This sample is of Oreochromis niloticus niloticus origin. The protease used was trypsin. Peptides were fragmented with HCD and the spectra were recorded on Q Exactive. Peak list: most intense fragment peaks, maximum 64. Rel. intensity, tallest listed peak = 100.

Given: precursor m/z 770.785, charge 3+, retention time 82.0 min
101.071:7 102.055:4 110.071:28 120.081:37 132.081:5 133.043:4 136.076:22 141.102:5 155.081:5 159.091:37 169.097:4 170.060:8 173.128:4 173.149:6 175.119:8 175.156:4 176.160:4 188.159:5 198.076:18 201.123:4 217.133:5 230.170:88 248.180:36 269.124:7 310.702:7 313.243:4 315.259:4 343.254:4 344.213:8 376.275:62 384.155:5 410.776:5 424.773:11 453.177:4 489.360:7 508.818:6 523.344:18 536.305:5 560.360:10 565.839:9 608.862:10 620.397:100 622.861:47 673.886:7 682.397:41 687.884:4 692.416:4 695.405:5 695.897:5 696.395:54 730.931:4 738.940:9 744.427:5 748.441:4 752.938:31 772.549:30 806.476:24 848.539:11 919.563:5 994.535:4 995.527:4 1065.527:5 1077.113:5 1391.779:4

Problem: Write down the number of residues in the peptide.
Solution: 13 residues.

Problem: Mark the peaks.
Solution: {"376.28": "y1 +K(tmt)", "523.34": "y2 +F", "620.40": "y3 +P", "310.70": "y3++", "806.48": "y4 +W", "919.56": "y5 +L", "344.21": "b1 +(tmt)-N", "848.54": "b3 +FK(tmt)", "424.77": "b3++", "508.82": "b5++ +PA", "565.84": "b6++ +N", "622.86": "b7++ +N", "1391.78": "b8 +F", "696.40": "b8++", "752.94": "b9++ +L", "687.88": "b8-NH3++", "744.43": "b9-NH3++", "141.10": "int(PA-CO)", "169.10": "int(PA)", "120.08": "immonium F", "159.09": "immonium W", "230.17": "whole tag"}

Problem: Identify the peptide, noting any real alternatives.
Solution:
* (tmt)-NFK(tmt)PANNFLWPFK(tmt) [high]

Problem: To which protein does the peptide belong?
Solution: Large ribosomal subunit protein uL30 (RPL7, A0A669C8W7), residues 197 to 209.

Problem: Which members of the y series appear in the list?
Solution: y1, y2, y3, y4 and y5.